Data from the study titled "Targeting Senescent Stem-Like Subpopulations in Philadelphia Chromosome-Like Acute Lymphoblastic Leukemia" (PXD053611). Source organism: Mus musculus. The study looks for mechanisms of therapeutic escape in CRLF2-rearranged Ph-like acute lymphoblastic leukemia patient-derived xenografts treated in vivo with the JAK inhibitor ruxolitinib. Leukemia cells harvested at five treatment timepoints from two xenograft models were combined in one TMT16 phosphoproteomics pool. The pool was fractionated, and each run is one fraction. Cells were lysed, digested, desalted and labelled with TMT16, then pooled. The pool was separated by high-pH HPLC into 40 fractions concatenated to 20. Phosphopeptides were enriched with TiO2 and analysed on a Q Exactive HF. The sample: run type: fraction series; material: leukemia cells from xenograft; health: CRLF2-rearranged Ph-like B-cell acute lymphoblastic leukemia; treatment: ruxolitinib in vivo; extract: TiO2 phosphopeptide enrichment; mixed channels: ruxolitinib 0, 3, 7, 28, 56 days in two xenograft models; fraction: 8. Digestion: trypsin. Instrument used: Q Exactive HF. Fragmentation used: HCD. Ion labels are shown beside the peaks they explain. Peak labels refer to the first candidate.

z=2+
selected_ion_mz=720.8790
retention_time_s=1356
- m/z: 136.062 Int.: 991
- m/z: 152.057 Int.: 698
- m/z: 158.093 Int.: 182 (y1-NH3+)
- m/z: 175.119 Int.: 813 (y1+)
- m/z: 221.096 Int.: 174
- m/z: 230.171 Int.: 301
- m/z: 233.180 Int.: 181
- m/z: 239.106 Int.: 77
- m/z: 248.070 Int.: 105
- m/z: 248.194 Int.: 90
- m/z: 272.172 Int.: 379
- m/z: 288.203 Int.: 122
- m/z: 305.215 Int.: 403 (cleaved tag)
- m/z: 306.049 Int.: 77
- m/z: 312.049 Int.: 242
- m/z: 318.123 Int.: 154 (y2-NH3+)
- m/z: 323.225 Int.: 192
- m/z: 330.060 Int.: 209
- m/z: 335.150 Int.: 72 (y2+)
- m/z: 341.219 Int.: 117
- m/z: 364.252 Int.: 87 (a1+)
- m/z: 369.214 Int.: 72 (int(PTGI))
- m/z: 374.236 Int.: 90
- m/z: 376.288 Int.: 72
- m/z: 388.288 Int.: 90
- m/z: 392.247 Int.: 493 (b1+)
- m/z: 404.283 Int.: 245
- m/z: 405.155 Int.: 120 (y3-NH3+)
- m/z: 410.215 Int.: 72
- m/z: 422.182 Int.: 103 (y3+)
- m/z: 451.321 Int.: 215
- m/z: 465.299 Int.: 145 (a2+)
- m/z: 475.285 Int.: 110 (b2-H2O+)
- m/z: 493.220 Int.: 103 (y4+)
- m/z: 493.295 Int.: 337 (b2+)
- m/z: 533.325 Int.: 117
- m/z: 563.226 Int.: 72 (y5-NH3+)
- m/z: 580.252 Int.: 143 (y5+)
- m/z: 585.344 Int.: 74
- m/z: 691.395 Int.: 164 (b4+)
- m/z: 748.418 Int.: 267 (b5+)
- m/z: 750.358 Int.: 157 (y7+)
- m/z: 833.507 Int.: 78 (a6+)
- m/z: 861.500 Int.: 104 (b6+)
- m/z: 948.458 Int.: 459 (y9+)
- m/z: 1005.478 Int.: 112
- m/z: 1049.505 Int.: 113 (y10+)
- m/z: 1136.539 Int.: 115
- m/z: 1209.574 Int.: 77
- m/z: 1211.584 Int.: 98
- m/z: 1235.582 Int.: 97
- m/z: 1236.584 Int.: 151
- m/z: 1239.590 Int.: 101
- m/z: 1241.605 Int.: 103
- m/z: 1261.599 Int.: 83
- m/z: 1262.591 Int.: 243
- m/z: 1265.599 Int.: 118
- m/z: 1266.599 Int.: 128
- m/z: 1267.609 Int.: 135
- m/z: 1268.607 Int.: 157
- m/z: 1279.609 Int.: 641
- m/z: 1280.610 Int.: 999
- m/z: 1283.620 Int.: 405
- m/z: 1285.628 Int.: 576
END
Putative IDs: {"[TMTpro]-STPTGISASC[Carbamidomethyl]R": 0.99}
Molecular formula: C52[13C]7H102N16[15N]2O21S | Calculated mass: 1439.7363 Da | Cleavages seen: 9 of 10 | Cleavage: one end was not made by the enzyme | Order taken from the database: P3-T4